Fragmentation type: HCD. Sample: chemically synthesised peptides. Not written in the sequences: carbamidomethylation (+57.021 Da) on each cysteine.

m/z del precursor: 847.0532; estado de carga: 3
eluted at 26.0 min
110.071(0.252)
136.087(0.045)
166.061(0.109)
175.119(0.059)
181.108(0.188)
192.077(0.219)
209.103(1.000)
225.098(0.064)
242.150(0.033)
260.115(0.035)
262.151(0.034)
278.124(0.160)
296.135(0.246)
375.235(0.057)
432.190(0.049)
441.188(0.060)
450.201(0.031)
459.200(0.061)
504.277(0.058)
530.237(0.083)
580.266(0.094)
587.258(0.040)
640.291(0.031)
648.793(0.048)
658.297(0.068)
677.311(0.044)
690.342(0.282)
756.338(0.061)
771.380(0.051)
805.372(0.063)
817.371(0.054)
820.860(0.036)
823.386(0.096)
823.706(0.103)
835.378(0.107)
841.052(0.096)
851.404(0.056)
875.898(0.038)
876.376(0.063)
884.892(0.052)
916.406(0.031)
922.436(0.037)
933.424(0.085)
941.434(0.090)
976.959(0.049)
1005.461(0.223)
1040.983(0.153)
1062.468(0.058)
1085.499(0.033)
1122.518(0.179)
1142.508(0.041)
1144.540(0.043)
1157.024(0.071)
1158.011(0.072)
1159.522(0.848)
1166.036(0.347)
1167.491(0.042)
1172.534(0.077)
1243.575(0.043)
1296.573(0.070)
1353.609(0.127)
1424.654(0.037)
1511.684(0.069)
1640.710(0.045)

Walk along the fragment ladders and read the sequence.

A neutral mass of 2538.138 Da follows from the precursor at m/z 847.0532 with charge 3+.

Starting from water plus a proton (19.018), the y series reads from the C-terminus:
y1 175.119: +156.101 = R
y2 262.151: +87.032 = S
y3 375.235: +113.084 = L/I
y4 504.277: +129.042 = E
y 690.342: +186.065 = maybe W, or A + D, or E + G; order not shown
y 805.372: +115.030 = D
y 933.424: +128.052 = Q
y 1062.468: +129.044 = E
y 1159.522: +97.054 = P
y 1296.573: +137.051 = H
y 1353.609: +57.036 = G
y 1424.654: +71.045 = A
y 1511.684: +87.030 = S
y 1640.710: +129.026 = E
Subtracting the last y ion from MH+: 898.44 = an unassigned stretch

Starting from a proton (1.007), the b series reads from the N-terminus:
b2 209.103: +208.096 = maybe A + H; order not shown
b3 296.135: +87.032 = S
b4 459.200: +163.065 = Y
b5 530.237: +71.037 = A
b6 587.258: +57.021 = G
b7 658.297: +71.039 = A
b8 771.380: +113.083 = L/I
b 1243.575: +472.195 = an unassigned stretch

Given the precursor mass, the b ion at 771.380 and the y ion at 1640.710 break bonds that are 128.06 apart: Q

These steps get as far as (208.096 Da)SYAGALQESAGHPEQD(186.065 Da)ELSR, leaving the gaps open. Each L may be isoleucine.

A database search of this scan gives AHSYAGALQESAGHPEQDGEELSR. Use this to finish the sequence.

Gap 208.096 -> AH (208.096)
Gap 186.065 -> GE (186.064)
Total: 2538.137 Da calculated, 2538.138 Da from the precursor.

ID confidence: 0.99
Peak identities: y1 at 175.12; y2 at 262.15; y3 at 375.24; y4 at 504.28; y6 at 690.34; y7 at 805.37; y8 at 933.42; y9 at 1062.47; y10 at 1159.52; y10^2 at 580.27; y11 at 1296.57; y11^2 at 648.79; y12 at 1353.61; y12^2 at 677.31; y13 at 1424.65; y14 at 1511.68; y14^2 at 756.34; y15 at 1640.71; y15^2 at 820.86; y16^2 at 884.89; y17^2 at 941.43; y18^2 at 976.96; y19^2 at 1005.46; y20^2 at 1040.98; y21^2 at 1122.52; y22^2 at 1166.04; b2 at 209.10; b3 at 296.14; b4 at 459.20; b5 at 530.24; b6 at 587.26; b7 at 658.30; b8 at 771.38; b13 at 1243.58; y8-17 at 916.41; y10-17 at 1142.51; y16-18^2 at 875.90; y16-17^2 at 876.38; y22-18^2 at 1157.02; b3-18 at 278.12; b4-18 at 441.19; b7-18 at 640.29; a2 at 181.11; prec-18^3 at 841.05; HS internal at 225.10; LQ internal at 242.15; immonium H at 110.07